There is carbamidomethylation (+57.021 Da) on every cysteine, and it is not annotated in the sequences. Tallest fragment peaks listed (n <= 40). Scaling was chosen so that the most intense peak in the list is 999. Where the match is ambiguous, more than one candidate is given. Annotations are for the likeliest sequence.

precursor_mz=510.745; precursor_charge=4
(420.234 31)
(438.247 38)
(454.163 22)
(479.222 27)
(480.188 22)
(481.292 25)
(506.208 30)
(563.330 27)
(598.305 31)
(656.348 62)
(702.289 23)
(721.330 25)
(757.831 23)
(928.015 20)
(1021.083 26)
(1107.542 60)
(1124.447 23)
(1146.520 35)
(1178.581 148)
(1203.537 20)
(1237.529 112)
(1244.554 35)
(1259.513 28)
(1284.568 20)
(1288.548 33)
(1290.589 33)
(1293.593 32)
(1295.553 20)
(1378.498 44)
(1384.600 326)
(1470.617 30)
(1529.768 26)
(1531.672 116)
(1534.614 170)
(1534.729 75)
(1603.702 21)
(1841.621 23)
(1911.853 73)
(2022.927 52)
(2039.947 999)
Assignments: y4+ = 563.330 | y8+ = 1124.447 | y9+ +L = 1237.529 | y10+ +F = 1384.600 | y11+ +F = 1531.672 | b4+ = 438.247 | b6+ +AF = 656.348 | y7-H2O++ = 480.188 | y11-NH3++ = 757.831 | b4-H2O+ = 420.234 | b11-NH3+ = 1293.593 | precursor+ = 2039.947
ID: RPPSAFFLFCSEYRPK and a potassium ion in place of a proton (+37.956 Da), position not fixed by the fragments
Posterior probability: 40%

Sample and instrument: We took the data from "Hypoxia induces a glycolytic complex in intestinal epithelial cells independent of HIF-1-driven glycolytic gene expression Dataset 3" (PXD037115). Organism: Homo sapiens. The sample: strain: Caco-2; material: cells. Proteolysis: trypsin. Instrument = Q Exactive. Where isotope peaks gave a fragment's charge, it was converted to its singly charged m/z.